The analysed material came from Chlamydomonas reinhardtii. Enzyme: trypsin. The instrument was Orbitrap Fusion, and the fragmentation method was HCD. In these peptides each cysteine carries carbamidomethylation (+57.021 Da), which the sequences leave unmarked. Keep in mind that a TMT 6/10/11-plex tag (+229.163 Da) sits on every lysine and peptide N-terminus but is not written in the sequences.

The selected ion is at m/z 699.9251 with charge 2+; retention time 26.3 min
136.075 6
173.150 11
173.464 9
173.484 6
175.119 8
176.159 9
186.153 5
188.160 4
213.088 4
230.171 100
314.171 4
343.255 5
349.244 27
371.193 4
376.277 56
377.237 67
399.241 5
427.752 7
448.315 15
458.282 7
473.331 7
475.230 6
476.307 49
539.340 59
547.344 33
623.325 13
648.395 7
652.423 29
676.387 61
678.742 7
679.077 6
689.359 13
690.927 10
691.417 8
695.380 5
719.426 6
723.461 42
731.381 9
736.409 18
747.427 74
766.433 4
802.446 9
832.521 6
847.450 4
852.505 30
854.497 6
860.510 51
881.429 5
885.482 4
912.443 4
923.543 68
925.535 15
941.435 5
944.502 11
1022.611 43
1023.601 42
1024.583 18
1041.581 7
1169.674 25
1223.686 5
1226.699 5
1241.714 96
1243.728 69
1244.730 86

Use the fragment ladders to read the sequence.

Precursor: m/z 699.9251; charge: 2+; neutral mass: 1397.836 Da.

The y series goes from the C-terminus, and its starting value is water plus a proton (19.018):
y1 376.277: +357.259 = K(+229.16)
y2 539.340: +163.063 = Y
y3 652.423: +113.083 = L/I
y4 723.461: +71.038 = A
y5 852.505: +129.044 = E
y6 923.543: +71.038 = A
y7 1022.611: +99.068 = V
Going from the last y ion to the whole peptide (MH+): 376.23 = F with the terminal +229.16

b series, read from the N-terminus, beginning at a proton (1.007):
b1 377.237: +376.230 = F with the terminal +229.16
b2 476.307: +99.070 = V
b3 547.344: +71.037 = A
b4 676.387: +129.043 = E
b5 747.427: +71.040 = A
b6 860.510: +113.083 = L/I
Taking water and the last b ion from MH+ leaves 520.32 = perhaps K(+229.16) + Y (order unknown)

Matched to FVAEAIYK, 1397.832 Da calc. The mass differences alone cannot distinguish L from I.

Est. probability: 99%
Ion assignments:
136.08,Imm-Y
230.17,intact tag
314.17,internal EAI
349.24,a1
371.19,internal VAEA
376.28,y1
377.24,b1
448.32,a2
476.31,b2
539.34,y2
547.34,b3
648.40,a4
652.42,y3
676.39,b4
691.42,parent-NH3(2+)
719.43,a5
723.46,y4
747.43,b5
852.51,y5
860.51,b6
923.54,y6
1022.61,y7